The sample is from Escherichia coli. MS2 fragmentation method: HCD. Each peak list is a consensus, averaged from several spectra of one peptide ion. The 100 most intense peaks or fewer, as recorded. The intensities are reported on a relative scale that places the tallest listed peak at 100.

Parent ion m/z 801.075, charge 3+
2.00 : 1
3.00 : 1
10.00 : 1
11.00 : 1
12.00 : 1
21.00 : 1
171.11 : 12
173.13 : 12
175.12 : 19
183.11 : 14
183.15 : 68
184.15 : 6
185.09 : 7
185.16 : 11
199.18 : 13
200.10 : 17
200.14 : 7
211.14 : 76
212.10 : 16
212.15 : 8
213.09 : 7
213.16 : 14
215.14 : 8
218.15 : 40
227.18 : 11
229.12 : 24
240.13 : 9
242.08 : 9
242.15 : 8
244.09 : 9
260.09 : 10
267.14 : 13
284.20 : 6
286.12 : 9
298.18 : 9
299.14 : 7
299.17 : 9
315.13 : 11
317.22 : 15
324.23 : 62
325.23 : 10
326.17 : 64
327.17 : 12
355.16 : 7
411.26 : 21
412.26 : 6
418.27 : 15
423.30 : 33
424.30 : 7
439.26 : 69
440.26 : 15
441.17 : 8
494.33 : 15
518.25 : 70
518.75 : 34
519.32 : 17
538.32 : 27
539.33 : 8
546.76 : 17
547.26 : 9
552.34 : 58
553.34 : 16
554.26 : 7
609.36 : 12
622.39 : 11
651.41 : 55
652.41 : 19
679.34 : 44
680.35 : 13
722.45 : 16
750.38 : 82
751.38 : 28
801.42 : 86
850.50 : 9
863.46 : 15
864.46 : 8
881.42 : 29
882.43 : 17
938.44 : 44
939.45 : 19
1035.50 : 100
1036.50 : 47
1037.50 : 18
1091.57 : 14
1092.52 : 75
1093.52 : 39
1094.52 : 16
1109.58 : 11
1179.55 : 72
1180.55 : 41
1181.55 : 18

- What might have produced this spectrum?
    IDPIIVAQDGSLSGPGMAC[Carbamidomethyl]TTVAK [high]

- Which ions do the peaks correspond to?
  218.15 is y2 | 317.22 is y3 | 418.27 is y4 | 519.32 is y5 | 679.34 is y6 | 750.38 is y7 | 881.42 is y8 | 938.44 is y9 | 1035.50 is y10 | 518.25 is y10^2 | 1092.52 is y11 | 546.76 is y11^2 | 1179.55 is y12 | 229.12 is b2 | 326.17 is b3 | 439.26 is b4 | 552.34 is b5 | 651.41 is b6 | 722.45 is b7 | 850.50 is b8 | 1109.58 is b11 | 200.14 is y2-H2O | 1091.57 is b11-H2O | 298.18 is a3 | 411.26 is a4 | 171.11 is internal-VA | 183.15 is internal-PI-CO | 185.09 is internal-DP-CO | 185.16 is internal-IV-CO | 199.18 is internal-II-CO | 200.10 is internal-AQ | 211.14 is internal-PI | 212.10 is internal-GPG | 213.09 is internal-DP | 213.16 is internal-IV | 227.18 is internal-II | 242.08 is internal-DGS-H2O | 244.09 is internal-QD | 260.09 is internal-DGS | 284.20 is internal-IVA | 286.12 is internal-PGM | 299.14 is internal-SGPG | 299.17 is internal-VAQ | 315.13 is internal-AQD | 324.23 is internal-PII | 412.26 is internal-IVAQ | 423.30 is internal-PIIV | 494.33 is internal-PIIVA | 622.39 is internal-PIIVAQ | 184.15 is internal-PI-CO 13C | 212.15 is internal-PI 13C | 325.23 is internal-PII 13C | 327.17 is b3 13C | 424.30 is internal-PIIV 13C | 440.26 is b4 13C | 518.75 is y10^2 13C | 547.26 is y11^2 13C | 553.34 is b5 13C | 652.41 is b6 13C | 680.35 is y6 13C | 751.38 is y7 13C | 882.43 is y8 13C | 939.45 is y9 13C | 1036.50 is y10 13C | 1037.50 is y10 13C2 | 1093.52 is y11 13C | 1094.52 is y11 13C2 | 1180.55 is y12 13C | 1181.55 is y12 13C2

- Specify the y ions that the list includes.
  y2, y3, y4, y5, y6, y7, y8, y9, y10, y11 and y12.

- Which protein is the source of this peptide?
  Endolytic peptidoglycan transglycosylase RlpA (rlpA, P10100), residues 166 to 189.

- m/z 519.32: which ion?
  The peak at m/z 519.32 belongs to y5, i.e. the last 5 residues (TTVAK), charge 1+.